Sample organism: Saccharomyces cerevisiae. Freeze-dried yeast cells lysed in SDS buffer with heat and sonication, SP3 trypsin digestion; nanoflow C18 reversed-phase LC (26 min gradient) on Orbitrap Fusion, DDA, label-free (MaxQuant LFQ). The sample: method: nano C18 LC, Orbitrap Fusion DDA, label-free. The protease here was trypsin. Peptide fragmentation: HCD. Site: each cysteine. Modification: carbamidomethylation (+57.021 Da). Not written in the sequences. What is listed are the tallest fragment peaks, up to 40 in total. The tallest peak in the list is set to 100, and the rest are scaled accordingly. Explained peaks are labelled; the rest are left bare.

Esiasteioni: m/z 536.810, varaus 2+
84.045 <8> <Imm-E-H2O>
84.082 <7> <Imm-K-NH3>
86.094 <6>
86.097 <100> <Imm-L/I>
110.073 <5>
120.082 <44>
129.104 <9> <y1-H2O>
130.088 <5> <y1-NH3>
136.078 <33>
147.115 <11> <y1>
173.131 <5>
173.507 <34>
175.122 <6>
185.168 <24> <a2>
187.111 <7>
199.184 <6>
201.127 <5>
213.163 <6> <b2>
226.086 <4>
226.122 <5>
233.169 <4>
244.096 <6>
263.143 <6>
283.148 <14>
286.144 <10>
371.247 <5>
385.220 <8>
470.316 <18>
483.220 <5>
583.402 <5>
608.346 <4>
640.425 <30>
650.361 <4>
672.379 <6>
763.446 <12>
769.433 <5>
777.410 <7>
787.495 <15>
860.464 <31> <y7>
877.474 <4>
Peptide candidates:
- VIGWLDELK | 85%
Calculated monoisotopic mass: 1071.5964 Da; Intensity explained: 38%; Backbone bonds with an ion: 2 of 8; Source protein: tRNA wybutosine-synthesizing protein 3 (TYW3, P53177); Location: 93-101; Species: Saccharomyces cerevisiae